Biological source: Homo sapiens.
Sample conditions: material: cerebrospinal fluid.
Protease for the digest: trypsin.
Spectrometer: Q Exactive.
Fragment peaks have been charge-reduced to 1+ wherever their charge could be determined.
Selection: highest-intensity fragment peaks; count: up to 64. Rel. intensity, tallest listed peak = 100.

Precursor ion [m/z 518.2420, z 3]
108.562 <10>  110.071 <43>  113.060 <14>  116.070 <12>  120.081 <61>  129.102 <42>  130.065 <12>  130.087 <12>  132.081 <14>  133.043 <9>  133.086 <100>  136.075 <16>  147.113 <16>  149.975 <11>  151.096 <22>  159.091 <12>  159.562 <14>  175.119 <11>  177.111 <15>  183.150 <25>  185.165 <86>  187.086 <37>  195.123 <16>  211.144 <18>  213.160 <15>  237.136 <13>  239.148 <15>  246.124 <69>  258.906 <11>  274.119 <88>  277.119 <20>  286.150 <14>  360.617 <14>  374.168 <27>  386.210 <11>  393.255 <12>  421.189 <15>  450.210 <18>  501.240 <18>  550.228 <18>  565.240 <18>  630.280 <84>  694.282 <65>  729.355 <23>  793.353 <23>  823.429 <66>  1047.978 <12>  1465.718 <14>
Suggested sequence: SWFEPLVEDM(ox)QR, probability 99%
Molecular formula: C69H101N17O22S | Precursor mass error: +0.9 ppm | Explained intensity: 43% | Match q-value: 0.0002 | Protein match: Apolipoprotein E (APOE, P02649) | Taxon: Homo sapiens | Observed mass: 1551.704 Da
Fragment ions:
274.119  b2
630.280  y5-64
246.124  a2
694.282  y5
120.081  Imm-F
374.168  FEP internal
793.353  y6
729.355  y6-64
550.228  b4
501.240  y4-64
565.240  y4
450.210  y3
421.189  b3
286.150  y2-17
159.091  Imm-W
175.119  y1